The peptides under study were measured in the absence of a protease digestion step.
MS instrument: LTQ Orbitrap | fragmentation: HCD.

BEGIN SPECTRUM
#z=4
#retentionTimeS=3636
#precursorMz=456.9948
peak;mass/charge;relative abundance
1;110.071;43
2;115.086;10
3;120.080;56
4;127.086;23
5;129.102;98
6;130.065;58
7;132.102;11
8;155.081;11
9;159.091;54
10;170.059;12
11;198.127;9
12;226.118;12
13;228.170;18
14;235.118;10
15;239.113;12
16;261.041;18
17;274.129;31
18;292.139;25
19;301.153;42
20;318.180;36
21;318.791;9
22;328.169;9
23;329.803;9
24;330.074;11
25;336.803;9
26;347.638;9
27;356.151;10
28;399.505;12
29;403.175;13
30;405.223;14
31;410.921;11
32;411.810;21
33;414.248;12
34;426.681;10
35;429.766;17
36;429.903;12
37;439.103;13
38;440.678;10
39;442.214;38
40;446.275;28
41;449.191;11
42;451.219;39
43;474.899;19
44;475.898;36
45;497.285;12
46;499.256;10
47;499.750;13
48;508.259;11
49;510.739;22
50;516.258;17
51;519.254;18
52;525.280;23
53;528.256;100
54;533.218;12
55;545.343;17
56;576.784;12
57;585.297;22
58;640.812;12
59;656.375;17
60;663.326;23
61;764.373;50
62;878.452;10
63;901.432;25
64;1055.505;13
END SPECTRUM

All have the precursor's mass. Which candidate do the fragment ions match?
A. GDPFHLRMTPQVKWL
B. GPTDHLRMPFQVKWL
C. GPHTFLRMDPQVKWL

It's C: GPHTFLRMDPQVKWL. Ion matches (b and y): 8 for A, 7 for B and 11 for C.

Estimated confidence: 99%
Assignments: 110.071 = imm(H), 120.080 = imm(F), 127.086 = a2, 132.102 = y1, 155.081 = b2, 159.091 = imm(W), 274.129 = b3-H2O, 292.139 = b3, 318.180 = y2, 403.175 = int RMD, 405.223 = b7²⁺, 414.248 = int VKW, 446.275 = y3, 516.258 = int LRMD, 519.254 = b9-H2O²⁺, 528.256 = b9²⁺, 545.343 = y4, 576.784 = b10²⁺, 640.812 = b11²⁺, 656.375 = y5-NH3, 1055.505 = b9